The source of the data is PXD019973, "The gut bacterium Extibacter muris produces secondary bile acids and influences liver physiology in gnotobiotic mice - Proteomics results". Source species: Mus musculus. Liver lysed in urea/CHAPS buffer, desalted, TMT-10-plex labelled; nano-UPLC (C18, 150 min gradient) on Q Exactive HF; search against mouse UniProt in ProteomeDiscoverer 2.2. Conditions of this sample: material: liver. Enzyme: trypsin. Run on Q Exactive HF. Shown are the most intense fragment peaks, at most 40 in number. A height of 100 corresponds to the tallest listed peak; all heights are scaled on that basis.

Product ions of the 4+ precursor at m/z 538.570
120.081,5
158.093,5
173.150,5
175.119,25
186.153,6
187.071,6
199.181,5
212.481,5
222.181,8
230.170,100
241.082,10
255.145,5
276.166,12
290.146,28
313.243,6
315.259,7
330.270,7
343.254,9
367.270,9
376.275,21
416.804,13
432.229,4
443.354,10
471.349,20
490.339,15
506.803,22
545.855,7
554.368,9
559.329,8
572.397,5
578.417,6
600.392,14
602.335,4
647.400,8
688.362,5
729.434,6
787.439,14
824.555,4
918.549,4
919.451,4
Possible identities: {"K(+229.16)LEEEGEQFVK(+229.16)K(+229.16)": "98%"}
Mods: a TMT 6/10/11-plex tag on K1, a TMT 6/10/11-plex tag on K11 and a TMT 6/10/11-plex tag on K12 | Formula: C89[13C]12H166N19[15N]3O28 | Calculated mass: 2150.2556 Da | Matched intensity: 54% | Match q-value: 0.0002 | Taxon: Mus musculus | Neutral mass: 2150.251 Da | Residues the ladder does not order: K1-L2, G6-E7
Labelled peaks: 120.081 immonium F; 230.170 whole tag; 330.270 a1; 367.270 y2^2+; 376.275 y1; 416.804 y3^2+; 443.354 a2; 471.349 b2; 490.339 y4^2+; 545.855 y5-NH3^2+; 554.368 y5^2+; 572.397 a3; 600.392 b3; 647.400 y7^2+; 729.434 b4